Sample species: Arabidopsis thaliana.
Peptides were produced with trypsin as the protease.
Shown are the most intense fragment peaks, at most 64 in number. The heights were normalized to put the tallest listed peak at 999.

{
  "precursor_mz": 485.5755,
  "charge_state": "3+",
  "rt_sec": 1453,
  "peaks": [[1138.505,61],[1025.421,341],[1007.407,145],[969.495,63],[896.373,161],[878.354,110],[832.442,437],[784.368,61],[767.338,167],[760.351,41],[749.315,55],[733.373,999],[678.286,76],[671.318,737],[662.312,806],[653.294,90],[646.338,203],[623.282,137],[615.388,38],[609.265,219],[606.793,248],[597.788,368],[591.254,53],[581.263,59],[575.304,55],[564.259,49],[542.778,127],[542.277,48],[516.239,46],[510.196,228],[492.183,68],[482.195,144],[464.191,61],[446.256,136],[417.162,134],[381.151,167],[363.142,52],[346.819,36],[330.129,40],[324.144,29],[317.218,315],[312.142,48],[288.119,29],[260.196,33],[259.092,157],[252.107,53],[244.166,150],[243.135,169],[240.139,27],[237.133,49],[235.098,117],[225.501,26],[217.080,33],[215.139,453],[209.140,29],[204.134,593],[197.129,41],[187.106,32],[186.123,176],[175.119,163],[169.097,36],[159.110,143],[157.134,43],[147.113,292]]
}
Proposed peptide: IEENHVSAEEIGK (0.99)
Formula: C61H99N17O24 | Theoretical neutral mass: 1453.7049 Da | Observed mass: 1453.705 Da
Fragment ions: y1+ 147.113, y3++ 159.110, y2-H2O+ 186.123, y2-NH3+ 187.106, y2+ 204.134, int(HV-CO) 209.140, a2+ 215.139, int(HV) 237.133, b2+ 243.135, int(NH) 252.107, int(EE) 259.092, int(SAE) 288.119, b5++ 312.142, y3+ 317.218, int(AEE) 330.129, int(ENH-H2O) 363.142, int(ENH) 381.151, int(SAEE) 417.162, y4+ 446.256, int(EENH) 510.196, y10++ 542.277, y5+ 575.304, y11-H2O++ 597.788, y11++ 606.793, b5+ 623.282, y6+ 646.338, y12-H2O++ 662.312, y12++ 671.318, y7+ 733.373, y8+ 832.442, y9+ 969.495, b10+ 1138.505